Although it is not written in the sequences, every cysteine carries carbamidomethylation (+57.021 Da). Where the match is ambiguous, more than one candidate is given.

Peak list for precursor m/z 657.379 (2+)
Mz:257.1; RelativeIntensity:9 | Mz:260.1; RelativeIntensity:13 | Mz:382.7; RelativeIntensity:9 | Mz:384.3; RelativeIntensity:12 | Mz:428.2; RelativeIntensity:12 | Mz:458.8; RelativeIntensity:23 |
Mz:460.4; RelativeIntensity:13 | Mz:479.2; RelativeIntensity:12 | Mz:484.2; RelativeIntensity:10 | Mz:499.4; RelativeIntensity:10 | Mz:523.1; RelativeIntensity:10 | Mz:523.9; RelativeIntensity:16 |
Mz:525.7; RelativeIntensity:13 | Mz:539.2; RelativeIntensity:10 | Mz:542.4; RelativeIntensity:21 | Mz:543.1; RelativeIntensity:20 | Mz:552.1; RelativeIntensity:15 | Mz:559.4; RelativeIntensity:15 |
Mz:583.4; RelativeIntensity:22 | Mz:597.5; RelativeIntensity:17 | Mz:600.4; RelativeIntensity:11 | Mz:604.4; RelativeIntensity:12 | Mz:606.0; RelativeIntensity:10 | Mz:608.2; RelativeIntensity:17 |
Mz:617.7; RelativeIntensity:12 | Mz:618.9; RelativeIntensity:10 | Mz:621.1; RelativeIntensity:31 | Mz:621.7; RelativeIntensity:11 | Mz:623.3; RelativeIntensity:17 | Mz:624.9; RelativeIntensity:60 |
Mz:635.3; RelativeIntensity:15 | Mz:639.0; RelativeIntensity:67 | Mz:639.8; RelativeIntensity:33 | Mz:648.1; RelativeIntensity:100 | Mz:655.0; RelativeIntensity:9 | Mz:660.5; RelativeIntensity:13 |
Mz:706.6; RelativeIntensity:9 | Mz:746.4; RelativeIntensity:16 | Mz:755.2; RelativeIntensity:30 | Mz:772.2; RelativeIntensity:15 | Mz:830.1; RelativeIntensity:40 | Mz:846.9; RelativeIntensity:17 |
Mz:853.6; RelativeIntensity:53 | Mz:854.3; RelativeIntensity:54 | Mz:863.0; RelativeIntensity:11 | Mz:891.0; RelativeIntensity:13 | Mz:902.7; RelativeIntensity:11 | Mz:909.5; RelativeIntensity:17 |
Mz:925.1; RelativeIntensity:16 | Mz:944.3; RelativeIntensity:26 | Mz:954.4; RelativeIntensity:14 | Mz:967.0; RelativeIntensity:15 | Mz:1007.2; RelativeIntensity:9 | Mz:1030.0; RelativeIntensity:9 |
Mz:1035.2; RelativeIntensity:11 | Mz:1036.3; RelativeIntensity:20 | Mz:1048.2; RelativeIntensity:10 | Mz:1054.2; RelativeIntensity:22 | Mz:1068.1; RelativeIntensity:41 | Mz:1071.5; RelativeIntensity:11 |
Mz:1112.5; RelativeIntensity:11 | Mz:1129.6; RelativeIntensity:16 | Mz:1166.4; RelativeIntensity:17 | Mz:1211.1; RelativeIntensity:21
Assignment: IANANGLTVAELK [confident]
Chemical formula: C57H100N16O19; Monoisotopic mass: 1312.7351 Da; Intensity explained: 26%; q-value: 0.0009; Protein match: Peptidoglycan hydrolase (C8U37_109147, A0A2T5IKN3); Species: Trichococcus patagoniensis; Observed mass: 1312.743 Da; Order not fixed by the main ion series: I1-A2, N3-A4, G6-T8, A10-E11, L12-K13
Annotated peaks:
  260.1 y2+
  559.4 y5+
  830.1 y8+
  944.3 y9+
  1129.6 y11+
  484.2 b5+
  755.2 b8+
  854.3 b9+
  523.1 b6-H2O+
  1036.3 b11-H2O+
  648.1 precursor-H2O++

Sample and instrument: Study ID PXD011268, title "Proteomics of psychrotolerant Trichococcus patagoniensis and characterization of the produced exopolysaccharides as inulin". Derived from Trichococcus patagoniensis. Recorded for this sample: strain: DSM 18806T; material: cells; treatment: growth at 30 °C; extract: French press lysate, in-gel tryptic digest; fraction: gel slice d. The protease here was trypsin. The instrument was LTQ Orbitrap, and the fragmentation method was CID. Fragment m/z values are accurate only to about 0.5.